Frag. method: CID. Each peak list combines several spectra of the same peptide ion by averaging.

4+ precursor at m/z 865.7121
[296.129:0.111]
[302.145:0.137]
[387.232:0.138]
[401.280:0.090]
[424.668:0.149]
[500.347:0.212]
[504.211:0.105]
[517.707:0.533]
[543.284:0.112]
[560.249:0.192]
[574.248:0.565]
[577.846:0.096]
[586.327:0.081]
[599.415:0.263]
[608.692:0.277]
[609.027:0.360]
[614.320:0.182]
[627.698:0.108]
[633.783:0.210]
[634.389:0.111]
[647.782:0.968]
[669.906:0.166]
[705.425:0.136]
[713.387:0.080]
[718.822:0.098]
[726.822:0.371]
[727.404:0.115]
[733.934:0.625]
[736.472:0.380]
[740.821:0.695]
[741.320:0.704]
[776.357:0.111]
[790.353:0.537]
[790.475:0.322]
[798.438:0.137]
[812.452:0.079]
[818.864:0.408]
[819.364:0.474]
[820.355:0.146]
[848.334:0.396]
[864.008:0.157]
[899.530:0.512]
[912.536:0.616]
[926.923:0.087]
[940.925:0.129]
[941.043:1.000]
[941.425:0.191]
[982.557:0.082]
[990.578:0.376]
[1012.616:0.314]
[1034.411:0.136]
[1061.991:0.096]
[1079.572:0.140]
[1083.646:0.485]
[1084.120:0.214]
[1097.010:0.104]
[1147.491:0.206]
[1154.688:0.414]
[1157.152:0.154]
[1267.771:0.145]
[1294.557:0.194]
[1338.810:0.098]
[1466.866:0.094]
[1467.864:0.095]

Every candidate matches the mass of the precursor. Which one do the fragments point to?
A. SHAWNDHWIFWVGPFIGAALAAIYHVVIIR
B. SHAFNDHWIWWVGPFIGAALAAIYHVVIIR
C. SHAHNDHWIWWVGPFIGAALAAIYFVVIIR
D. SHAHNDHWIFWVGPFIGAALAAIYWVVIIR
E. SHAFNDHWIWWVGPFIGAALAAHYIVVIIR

Chosen: A (SHAWNDHWIFWVGPFIGAALAAIYHVVIIR). Matching b and y ions: 38 for A, 31 for B, 4 for C, 4 for D and 29 for E.

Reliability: 99%
Assigned peaks: 296.129 b3, 302.145 GPF internal, 401.280 y3, 424.668 b7²⁺, 500.347 y4, 517.707 b8²⁺, 574.248 b9²⁺, 577.846 y10²⁺, 599.415 y5, 608.692 y17³⁺, 609.027 y17³⁺ iso1, 627.698 y18³⁺, 634.389 y11²⁺, 647.782 b10²⁺, 669.906 y12²⁺, 705.425 y13²⁺, 733.934 y14²⁺, 736.472 y6, 740.821 b11²⁺, 741.320 b11²⁺ iso1, 790.353 b12²⁺, 790.475 y15²⁺, 818.864 b13²⁺, 819.364 b13²⁺ iso1, 848.334 b7, 864.008 y16²⁺, 899.530 y7, 912.536 y17²⁺, 940.925 b15²⁺, 941.043 y18²⁺, 941.425 b15²⁺ iso1, 990.578 y19²⁺, 1012.616 y8, 1034.411 b8, 1083.646 y9, 1097.010 b19²⁺, 1147.491 b9, 1154.688 y10, 1157.152 y21²⁺, 1267.771 y11, 1294.557 b10, 1338.810 y12, 1466.866 y14, 1467.864 y14 iso1